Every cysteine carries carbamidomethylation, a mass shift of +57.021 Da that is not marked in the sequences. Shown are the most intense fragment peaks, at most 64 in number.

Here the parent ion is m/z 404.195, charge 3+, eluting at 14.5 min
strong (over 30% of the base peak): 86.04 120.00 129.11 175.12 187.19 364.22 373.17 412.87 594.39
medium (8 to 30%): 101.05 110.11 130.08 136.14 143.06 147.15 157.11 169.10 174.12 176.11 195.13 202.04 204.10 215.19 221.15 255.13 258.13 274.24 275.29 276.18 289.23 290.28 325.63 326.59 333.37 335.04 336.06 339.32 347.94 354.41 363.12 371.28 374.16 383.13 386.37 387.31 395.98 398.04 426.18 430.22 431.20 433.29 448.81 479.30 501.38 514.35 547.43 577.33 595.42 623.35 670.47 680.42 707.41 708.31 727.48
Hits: {"NSGGAPGPFHGGR": "99%"}
PTMs: none
Elemental formula: C51H75N19O16
Organism: Toxoplasma gondii
Measured neutral mass: 1209.563 Da
Order not fixed by the main ion series: N1-S2, G3-A5, P8-F9
Peak identities: 175.12 y1, 289.23 y3, 426.18 y4, 670.47 y6, 727.48 y7, 364.22 y7^2, 412.87 y8^2, 202.04 b2, 174.12 a2, 110.11 imm. H, 120.00 imm. F

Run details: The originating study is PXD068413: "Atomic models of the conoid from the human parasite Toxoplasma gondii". The sample comes from Toxoplasma gondii. The peptides come from proteins digested with trypsin. Instrument for these spectra: Orbitrap Eclipse. Fragment m/z values are accurate only to about 0.5.